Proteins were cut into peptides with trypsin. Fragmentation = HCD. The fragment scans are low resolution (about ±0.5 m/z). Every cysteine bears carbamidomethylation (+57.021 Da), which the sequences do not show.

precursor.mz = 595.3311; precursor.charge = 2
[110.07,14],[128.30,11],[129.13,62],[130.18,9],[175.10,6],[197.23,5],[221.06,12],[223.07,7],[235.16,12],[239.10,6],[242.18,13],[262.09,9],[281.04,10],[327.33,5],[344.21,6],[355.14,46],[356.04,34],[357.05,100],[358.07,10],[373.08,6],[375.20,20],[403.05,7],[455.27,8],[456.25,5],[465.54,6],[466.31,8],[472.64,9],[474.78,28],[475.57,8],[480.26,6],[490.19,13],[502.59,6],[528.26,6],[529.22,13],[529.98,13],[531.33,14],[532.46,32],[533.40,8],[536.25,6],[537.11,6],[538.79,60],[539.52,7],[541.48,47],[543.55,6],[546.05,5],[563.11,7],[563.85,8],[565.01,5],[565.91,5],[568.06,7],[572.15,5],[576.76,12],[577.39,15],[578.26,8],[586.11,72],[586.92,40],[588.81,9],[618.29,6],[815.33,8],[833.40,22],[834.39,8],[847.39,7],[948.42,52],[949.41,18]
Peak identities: b3 at 357.05; precursor-18(2+) at 586.11; y9(2+) at 538.79; y8 at 948.42; y8(2+) at 474.78; y7 at 833.40; y3 at 375.20; y8 iso1 at 949.41; y4 at 490.19; y9-18(2+) at 529.98; b2 at 242.18; b3 iso1 at 358.07; y2 at 262.09; b7 at 815.33; y7 iso1 at 834.39; y5 at 618.29; y1 at 175.10; b5 at 572.15
Assignment: IKDTNKDISR
Estimated probability: 99%
Lower-ranked matches: none
Precursor error: +1.2 ppm; Intensity explained: 44%; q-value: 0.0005